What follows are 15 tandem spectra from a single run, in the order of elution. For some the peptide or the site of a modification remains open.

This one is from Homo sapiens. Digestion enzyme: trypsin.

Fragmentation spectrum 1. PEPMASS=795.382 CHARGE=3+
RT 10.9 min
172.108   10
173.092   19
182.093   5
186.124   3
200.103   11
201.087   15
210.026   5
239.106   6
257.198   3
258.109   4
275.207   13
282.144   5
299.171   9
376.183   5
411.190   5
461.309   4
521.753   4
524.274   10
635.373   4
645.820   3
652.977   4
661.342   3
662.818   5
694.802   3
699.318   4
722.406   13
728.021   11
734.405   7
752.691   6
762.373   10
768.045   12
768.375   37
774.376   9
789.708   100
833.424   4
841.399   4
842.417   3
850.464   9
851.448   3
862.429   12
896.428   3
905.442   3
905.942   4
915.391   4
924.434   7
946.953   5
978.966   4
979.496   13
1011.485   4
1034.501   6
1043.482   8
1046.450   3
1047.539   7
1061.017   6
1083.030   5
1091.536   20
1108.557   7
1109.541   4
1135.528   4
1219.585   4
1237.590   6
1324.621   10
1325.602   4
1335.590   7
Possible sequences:
- QAVEM[Oxidation]KNDKSEEEQSSSSVKK 99%
Molecular formula: C95H162N28O41S
Bond coverage: 15 of 20
Fragment annotation: 275.207 = y2, 461.309 = y4, 635.373 = y6, 722.406 = y7, 850.464 = y8, 979.496 = y9, 1108.557 = y10, 1237.590 = y11, 1324.621 = y12, 662.818 = y12^2, 841.399 = y15^2, 905.442 = y16^2, 978.966 = y17^2, 1043.482 = y18^2, 752.691 = y20^3, 200.103 = b2, 299.171 = b3, 257.198 = y2-18, 1091.536 = y10-17, 1219.585 = y11-18, 896.428 = y16-18^2, 1011.485 = y18-64^2, 182.093 = b2-18, 282.144 = b3-17, 411.190 = b4-17, 915.391 = b8-17, 521.753 = b9-18^2, 694.802 = b12-17^2, 1046.450 = b19-18^2, 172.108 = a2, 789.708 = prec-17^3, 258.109 = internal EQ, 905.942 = y16^2 M+1

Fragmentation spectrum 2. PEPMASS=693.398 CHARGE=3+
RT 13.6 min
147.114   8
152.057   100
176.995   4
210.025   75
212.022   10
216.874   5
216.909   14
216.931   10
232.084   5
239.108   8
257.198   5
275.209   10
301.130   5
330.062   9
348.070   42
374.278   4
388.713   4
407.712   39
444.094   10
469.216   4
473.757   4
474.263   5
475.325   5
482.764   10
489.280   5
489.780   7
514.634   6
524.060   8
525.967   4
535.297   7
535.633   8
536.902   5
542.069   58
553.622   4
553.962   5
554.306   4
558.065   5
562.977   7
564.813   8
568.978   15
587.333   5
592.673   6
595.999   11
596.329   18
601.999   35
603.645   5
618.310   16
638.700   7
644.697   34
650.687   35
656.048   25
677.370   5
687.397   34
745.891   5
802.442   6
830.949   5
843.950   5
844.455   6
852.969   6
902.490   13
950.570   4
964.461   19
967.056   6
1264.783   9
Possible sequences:
- RAVSREDSVKPGAHLTVKK 90%
Molecular formula: C89H156N30O27
Bond coverage: 8 of 18
Fragment annotation: 147.114 = y1, 275.209 = y2, 374.278 = y3, 475.325 = y4, 1264.783 = y12, 407.712 = b7^2, 564.813 = b10^2, 677.370 = b13^2, 745.891 = b14^2, 802.442 = b15^2, 852.969 = b16^2, 902.490 = b17^2, 257.198 = y2-18, 843.950 = b16-18^2, 844.455 = b16-17^2, 687.397 = prec-18^3

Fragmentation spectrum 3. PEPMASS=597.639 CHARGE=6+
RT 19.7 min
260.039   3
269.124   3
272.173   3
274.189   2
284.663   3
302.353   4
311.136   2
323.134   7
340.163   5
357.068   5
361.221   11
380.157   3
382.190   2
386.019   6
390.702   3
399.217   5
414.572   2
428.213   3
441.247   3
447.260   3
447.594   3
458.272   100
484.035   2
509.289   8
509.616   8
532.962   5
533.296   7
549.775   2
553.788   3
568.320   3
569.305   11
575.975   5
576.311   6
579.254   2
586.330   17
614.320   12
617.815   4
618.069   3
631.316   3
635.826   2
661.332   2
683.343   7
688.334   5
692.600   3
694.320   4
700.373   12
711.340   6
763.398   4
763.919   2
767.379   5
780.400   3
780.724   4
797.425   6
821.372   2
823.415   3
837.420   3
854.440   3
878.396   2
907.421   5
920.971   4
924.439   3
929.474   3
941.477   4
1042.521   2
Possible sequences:
- SRGPPRPRPAPAVGEAEDKENQQATSGPNQPSVR 90%
Molecular formula: C148H242N52O52
Bond coverage: 16 of 33
Fragment annotation: 274.189 = y2, 361.221 = y3, 458.272 = y4, 586.330 = y5, 700.373 = y6, 797.425 = y7, 399.217 = y7^2, 854.440 = y8, 941.477 = y9, 1042.521 = y10, 447.260 = b13^3, 509.289 = b15^3, 532.962 = b16^3, 575.975 = b17^3, 920.971 = b18^2, 614.320 = b18^3, 780.724 = b22^3, 823.415 = b23^3, 441.247 = y4-17, 568.320 = y5-18, 569.305 = y5-17, 284.663 = y5-18^2, 683.343 = y6-17, 780.400 = y7-17, 390.702 = y7-17^2, 837.420 = y8-17, 269.124 = internal GPN, 340.163 = internal PNQ, 447.594 = b13^3 M+1, 533.296 = b16^3 M+1, 576.311 = b17^3 M+1

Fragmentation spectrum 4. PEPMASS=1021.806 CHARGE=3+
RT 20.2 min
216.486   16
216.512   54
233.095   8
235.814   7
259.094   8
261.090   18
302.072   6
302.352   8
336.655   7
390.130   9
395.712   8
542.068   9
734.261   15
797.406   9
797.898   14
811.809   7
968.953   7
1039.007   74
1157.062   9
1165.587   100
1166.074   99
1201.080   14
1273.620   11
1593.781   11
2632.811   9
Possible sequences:
- MEEESGAPGVPSGNGAPGPKGEGERPAQNEK 60%
Fragment annotation: 1593.781 = y15, 797.406 = y15^2, 1039.007 = y21^2, 1165.587 = y24^2, 1201.080 = y25^2, 261.090 = b2, 390.130 = b3, 734.261 = b7, 1157.062 = y24-17^2, 233.095 = a2, 259.094 = internal EE

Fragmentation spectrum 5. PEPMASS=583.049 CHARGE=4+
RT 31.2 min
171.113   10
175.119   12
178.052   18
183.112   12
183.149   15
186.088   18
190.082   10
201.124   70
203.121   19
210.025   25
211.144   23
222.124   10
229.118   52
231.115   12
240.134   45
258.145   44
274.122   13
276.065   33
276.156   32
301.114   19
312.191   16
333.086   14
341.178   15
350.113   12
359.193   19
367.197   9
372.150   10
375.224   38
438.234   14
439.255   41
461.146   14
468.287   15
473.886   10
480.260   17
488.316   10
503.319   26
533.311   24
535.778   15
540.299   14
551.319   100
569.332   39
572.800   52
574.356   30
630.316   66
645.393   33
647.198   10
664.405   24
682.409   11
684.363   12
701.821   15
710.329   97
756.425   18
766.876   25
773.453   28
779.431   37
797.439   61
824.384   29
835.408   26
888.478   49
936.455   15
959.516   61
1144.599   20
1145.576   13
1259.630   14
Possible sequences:
- EKTPLIDLC[Carbamidomethyl]DGQADQAAKVEK 99%
Molecular formula: C98H165N27O36S
Bond coverage: 16 of 20
Fragment annotation: 276.156 = y2, 375.224 = y3, 503.319 = y4, 574.356 = y5, 645.393 = y6, 773.453 = y7, 888.478 = y8, 959.516 = y9, 480.260 = y9^2, 1144.599 = y11, 572.800 = y11^2, 1259.630 = y12, 630.316 = y12^2, 710.329 = y13^2, 473.886 = y13^3, 766.876 = y14^2, 824.384 = y15^2, 258.145 = b2, 359.193 = b3, 569.332 = b5, 682.409 = b6, 797.439 = b7, 535.778 = b9^2, 756.425 = y7-17, 701.821 = y13-17^2, 240.134 = b2-18, 341.178 = b3-18, 438.234 = b4-18, 551.319 = b5-18, 664.405 = b6-18, 779.431 = b7-18, 183.149 = internal PL-28, 186.088 = internal GQ, 201.124 = internal ID-28, 211.144 = internal PL, 229.118 = internal ID, 274.122 = internal LC[Carbamidomethyl], 276.065 = internal C[Carbamidomethyl]D, 301.114 = internal DGQ, 312.191 = internal TPL, 333.086 = internal C[Carbamidomethyl]DG, 372.150 = internal DGQA, 439.255 = internal PLID, 461.146 = internal C[Carbamidomethyl]DGQ

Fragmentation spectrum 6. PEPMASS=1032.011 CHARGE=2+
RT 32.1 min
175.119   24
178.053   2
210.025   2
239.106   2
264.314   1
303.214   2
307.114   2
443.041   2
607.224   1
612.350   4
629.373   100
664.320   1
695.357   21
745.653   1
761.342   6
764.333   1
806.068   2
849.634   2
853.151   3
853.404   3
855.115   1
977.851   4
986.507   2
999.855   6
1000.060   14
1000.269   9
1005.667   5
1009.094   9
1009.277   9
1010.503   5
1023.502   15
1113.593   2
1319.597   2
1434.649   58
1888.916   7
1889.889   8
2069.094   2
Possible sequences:
- WGTLTDC[Carbamidomethyl]VVMRDPQTKR 90%
Molecular formula: C87H143N27O27S2
Bond coverage: 4 of 16
Fragment annotation: 175.119 = y1, 303.214 = y2, 629.373 = y5, 695.357 = y11^2, 1434.649 = b12, 1888.916 = b16, 612.350 = y5-17, 1113.593 = y9-17, 1023.502 = prec-17^2

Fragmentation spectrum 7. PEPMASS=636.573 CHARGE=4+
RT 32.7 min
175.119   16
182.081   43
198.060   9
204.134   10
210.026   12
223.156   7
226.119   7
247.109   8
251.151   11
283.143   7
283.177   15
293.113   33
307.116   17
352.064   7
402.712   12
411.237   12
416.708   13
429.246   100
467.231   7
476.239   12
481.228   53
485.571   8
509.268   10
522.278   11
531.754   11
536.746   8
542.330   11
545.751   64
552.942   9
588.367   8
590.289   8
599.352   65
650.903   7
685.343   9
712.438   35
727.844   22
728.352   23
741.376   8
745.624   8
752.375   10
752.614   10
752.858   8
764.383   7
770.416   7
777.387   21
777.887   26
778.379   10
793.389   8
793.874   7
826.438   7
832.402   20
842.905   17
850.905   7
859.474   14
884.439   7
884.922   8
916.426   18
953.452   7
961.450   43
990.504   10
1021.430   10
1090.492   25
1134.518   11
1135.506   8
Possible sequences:
- GPKGPEEKKDC[Carbamidomethyl]EVVMM[Oxidation]IGLPGAGK 90%
Molecular formula: C108H183N29O35S3
Bond coverage: 9 of 23
Fragment annotation: 204.134 = y2, 429.246 = y5, 542.330 = y6, 599.352 = y7, 712.438 = y8, 859.474 = y9, 990.504 = y10, 283.177 = b3, 727.844 = b13^2, 485.571 = b13^3, 777.387 = b14^2, 842.905 = b15^2, 916.426 = b16^2, 226.119 = internal PGA, 728.352 = b13^2 M+1, 777.887 = b14^2 M+1

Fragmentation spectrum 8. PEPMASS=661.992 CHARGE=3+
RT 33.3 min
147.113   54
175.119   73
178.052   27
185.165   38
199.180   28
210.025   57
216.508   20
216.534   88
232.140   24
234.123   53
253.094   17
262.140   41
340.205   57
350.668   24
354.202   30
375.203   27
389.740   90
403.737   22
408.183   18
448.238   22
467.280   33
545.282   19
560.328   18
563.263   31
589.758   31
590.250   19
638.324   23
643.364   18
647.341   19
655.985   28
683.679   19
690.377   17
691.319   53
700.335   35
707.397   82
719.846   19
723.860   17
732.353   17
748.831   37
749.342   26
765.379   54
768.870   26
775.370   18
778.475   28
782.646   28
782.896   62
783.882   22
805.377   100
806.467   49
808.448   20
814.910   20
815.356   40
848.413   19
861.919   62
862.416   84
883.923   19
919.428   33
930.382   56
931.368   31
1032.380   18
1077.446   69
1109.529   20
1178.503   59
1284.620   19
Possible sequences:
- KRGFAFVTFDDHDSVDK 99%
Molecular formula: C89H130N24O28
Bond coverage: 11 of 16
Fragment annotation: 147.113 = y1, 262.140 = y2, 448.238 = y4, 563.263 = y5, 700.335 = y6, 350.668 = y6^2, 815.356 = y7, 408.183 = y7^2, 930.382 = y8, 1077.446 = y9, 1178.503 = y10, 589.758 = y10^2, 560.328 = b5, 707.397 = b6, 354.202 = b6^2, 806.467 = b7, 403.737 = b7^2, 1284.620 = b11, 768.870 = b13^2, 861.919 = b15^2, 919.428 = b16^2, 690.377 = b6-17, 778.475 = a7, 655.985 = prec-18^3, 862.416 = b15^2 M+1

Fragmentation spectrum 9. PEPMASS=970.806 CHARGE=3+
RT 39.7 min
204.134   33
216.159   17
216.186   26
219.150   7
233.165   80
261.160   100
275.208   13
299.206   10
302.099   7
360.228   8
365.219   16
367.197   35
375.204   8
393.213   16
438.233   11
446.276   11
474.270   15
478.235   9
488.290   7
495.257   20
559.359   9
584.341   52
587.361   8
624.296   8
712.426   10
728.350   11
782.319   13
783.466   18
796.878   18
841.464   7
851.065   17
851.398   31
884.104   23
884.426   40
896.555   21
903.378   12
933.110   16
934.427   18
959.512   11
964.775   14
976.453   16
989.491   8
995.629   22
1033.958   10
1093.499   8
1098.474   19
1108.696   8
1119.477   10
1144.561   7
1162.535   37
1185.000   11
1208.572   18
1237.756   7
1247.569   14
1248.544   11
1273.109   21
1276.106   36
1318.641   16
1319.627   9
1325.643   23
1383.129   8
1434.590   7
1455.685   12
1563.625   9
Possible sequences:
- IFVGGIKEDTEEHHLRDYFEQYGK 99%
Molecular formula: C132H192N34O41
Bond coverage: 17 of 23
Fragment annotation: 204.134 = y2, 367.197 = y3, 495.257 = y4, 624.296 = y5, 934.427 = y7, 976.453 = y15^2, 1033.958 = y16^2, 1098.474 = y17^2, 1162.535 = y18^2, 1247.569 = y20^2, 1276.106 = y21^2, 851.065 = y21^3, 1325.643 = y22^2, 933.110 = y23^3, 261.160 = b2, 360.228 = b3, 474.270 = b5, 587.361 = b6, 959.512 = b9, 1318.641 = b12, 1455.685 = b13, 728.350 = b13^2, 796.878 = b14^2, 1208.572 = b20^2, 478.235 = y4-17, 233.165 = a2, 446.276 = a5, 559.359 = a6, 299.206 = internal GIK, 851.398 = y21^3 M+1

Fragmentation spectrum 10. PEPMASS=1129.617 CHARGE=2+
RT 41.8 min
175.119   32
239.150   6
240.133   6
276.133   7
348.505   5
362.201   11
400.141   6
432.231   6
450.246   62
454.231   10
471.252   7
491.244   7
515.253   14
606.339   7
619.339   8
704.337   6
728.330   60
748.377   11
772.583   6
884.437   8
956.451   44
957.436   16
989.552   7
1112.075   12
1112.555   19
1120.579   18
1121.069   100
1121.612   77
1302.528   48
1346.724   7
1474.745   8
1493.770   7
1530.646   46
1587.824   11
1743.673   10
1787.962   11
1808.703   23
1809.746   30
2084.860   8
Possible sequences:
- QKVDSLLENLEKIEKEQSK 90%
Molecular formula: C97H168N26O35
Bond coverage: 7 of 18
Fragment annotation: 362.201 = y3, 491.244 = y4, 619.339 = y5, 748.377 = y6, 989.552 = y8, 1474.745 = y12, 1787.962 = y15, 471.252 = b4, 239.150 = b2-18, 240.133 = b2-17, 454.231 = b4-17

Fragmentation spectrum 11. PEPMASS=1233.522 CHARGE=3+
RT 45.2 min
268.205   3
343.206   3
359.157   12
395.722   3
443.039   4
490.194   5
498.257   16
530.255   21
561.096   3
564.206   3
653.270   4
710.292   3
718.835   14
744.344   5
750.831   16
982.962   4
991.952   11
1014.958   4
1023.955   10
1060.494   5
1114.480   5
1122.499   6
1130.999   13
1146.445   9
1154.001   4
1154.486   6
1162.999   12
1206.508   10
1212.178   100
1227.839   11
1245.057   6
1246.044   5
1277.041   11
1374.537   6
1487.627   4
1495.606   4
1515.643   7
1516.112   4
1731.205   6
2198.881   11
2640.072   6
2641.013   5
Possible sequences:
- SAAEMYGSSFDLDYDFQRDYYDRM[Oxidation]YSYPAR 90%
Molecular formula: C164H224N40O55S2
Bond coverage: 10 of 29
Fragment annotation: 343.206 = y3, 530.255 = y8^2, 750.831 = y11^2, 1023.955 = y15^2, 1162.999 = y17^2, 1277.041 = y19^2, 359.157 = b4, 490.194 = b5, 653.270 = b6, 710.292 = b7, 1146.445 = b11, 1374.537 = b13, 2198.881 = b19, 2640.072 = b22, 498.257 = y8-64^2, 718.835 = y11-64^2, 991.952 = y15-64^2, 1014.958 = y15-18^2, 1130.999 = y17-64^2, 1154.001 = y17-18^2, 1154.486 = y17-17^2, 1245.057 = y19-64^2, 1212.178 = prec-64^3, 1227.839 = prec-17^3

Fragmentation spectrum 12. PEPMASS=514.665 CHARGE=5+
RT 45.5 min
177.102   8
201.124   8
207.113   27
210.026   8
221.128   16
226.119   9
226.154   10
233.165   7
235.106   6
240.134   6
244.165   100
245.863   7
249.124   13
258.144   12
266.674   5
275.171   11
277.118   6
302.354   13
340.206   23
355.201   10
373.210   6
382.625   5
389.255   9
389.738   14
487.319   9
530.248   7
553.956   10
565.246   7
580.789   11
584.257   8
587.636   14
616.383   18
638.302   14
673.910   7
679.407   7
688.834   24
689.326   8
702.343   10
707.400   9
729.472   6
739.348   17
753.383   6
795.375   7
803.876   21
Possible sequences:
- KLFIGGLSFETTDDSLREHFEK 90%
Molecular formula: C116H177N29O37
Bond coverage: 8 of 21
Fragment annotation: 689.326 = y5, 580.789 = y9^2, 638.302 = y10^2, 739.348 = y12^2, 803.876 = y13^2, 389.255 = b3, 616.383 = b6, 729.472 = b7, 258.144 = y2-18

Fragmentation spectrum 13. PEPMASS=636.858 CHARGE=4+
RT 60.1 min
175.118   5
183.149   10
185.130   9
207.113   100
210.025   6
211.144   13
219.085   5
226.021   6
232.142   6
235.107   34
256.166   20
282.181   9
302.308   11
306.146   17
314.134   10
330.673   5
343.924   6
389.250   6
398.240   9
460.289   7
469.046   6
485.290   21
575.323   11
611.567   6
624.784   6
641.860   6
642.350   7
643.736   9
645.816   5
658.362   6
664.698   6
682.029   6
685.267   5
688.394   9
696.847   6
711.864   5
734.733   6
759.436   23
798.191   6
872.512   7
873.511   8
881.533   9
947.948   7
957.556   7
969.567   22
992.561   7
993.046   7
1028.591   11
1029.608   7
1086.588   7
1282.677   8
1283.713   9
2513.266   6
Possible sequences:
- AYAALAALEKLFPDTPLALDANKK 90%
Molecular formula: C118H190N28O34
Bond coverage: 11 of 23
Fragment annotation: 389.250 = y3, 460.289 = y4, 575.323 = y5, 688.394 = y6, 759.436 = y7, 872.512 = y8, 969.567 = y9, 485.290 = y9^2, 1282.677 = y12, 641.860 = y12^2, 992.561 = y18^2, 235.107 = b2, 306.146 = b3, 207.113 = a2, 183.149 = internal PL-28, 185.130 = internal AL, 211.144 = internal PL, 256.166 = internal AAL, 282.181 = internal PLA, 314.134 = internal PDT

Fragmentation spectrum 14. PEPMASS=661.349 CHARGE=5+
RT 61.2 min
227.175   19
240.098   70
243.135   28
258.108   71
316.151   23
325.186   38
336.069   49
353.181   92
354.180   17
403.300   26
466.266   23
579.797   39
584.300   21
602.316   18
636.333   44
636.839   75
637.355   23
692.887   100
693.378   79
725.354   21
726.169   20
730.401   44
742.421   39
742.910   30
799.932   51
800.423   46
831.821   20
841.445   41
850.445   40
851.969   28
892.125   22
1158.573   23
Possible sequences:
- EQILEEFSKVTEGLTDVILYHQPDDKKK 90%
Molecular formula: C148H236N36O49
Bond coverage: 10 of 27
Fragment annotation: 403.300 = y3, 730.401 = y6, 1158.573 = y9, 579.797 = y9^2, 636.333 = y10^2, 692.887 = y11^2, 742.421 = y12^2, 799.932 = y13^2, 850.445 = y14^2, 258.108 = b2, 602.316 = b10^2, 841.445 = y7-17, 240.098 = b2-18, 353.181 = b3-18, 466.266 = b4-18, 227.175 = internal IL, 243.135 = internal LE, 316.151 = internal TDV, 584.300 = internal PDDKK

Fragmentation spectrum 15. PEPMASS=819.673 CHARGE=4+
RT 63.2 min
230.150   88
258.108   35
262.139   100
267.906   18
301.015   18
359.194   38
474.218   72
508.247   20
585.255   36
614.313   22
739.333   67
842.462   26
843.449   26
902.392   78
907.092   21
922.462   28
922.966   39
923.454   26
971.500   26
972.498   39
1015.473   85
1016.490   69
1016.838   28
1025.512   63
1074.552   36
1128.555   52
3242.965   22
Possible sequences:
- TKEQILEEFSKVTEGLTDVILYHQPDDK 90%
Molecular formula: C146H231N35O50
Bond coverage: 12 of 27
Fragment annotation: 262.139 = y2, 474.218 = y4, 739.333 = y6, 902.392 = y7, 1015.473 = y8, 508.247 = y8^2, 1128.555 = y9, 614.313 = y10^2, 922.462 = y16^2, 230.150 = b2, 359.194 = b3, 842.462 = b7, 971.500 = b8, 1074.552 = b19^2, 585.255 = y5-17, 1016.490 = b18-17^2, 258.108 = internal EQ, 922.966 = y16^2 M+1